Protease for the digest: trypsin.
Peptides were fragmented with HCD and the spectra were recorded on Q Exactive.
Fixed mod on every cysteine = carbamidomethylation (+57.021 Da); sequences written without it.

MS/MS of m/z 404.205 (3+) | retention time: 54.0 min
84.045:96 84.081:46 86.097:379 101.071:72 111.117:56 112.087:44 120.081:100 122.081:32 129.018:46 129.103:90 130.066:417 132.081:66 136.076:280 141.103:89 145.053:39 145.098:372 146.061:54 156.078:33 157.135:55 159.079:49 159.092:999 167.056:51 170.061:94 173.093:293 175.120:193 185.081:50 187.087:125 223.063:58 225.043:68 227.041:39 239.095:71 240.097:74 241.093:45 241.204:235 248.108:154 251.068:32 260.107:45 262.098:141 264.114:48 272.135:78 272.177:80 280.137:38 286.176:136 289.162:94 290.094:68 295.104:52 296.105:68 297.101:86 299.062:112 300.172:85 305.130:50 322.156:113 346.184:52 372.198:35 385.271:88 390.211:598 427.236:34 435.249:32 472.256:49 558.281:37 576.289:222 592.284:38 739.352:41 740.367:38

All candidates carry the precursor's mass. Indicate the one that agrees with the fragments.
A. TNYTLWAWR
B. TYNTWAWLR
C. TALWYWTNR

TALWYWTNR, listed as C. b and y ions with a match: 1 for A, 1 for B and 8 for C.

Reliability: 99%
Assigned peaks:
86.097 imm. L/I
112.087 imm. R-NH3
136.076 imm. Y
145.098 a2
159.092 imm. W
173.093 b2
175.120 y1
272.135 y2-NH3
272.177 internal LW-CO
280.137 y4-NH3++
286.176 b3
289.162 y2
300.172 internal LW
372.198 y3-H2O
390.211 y3
472.256 b4
558.281 y4-H2O
576.289 y4
739.352 y5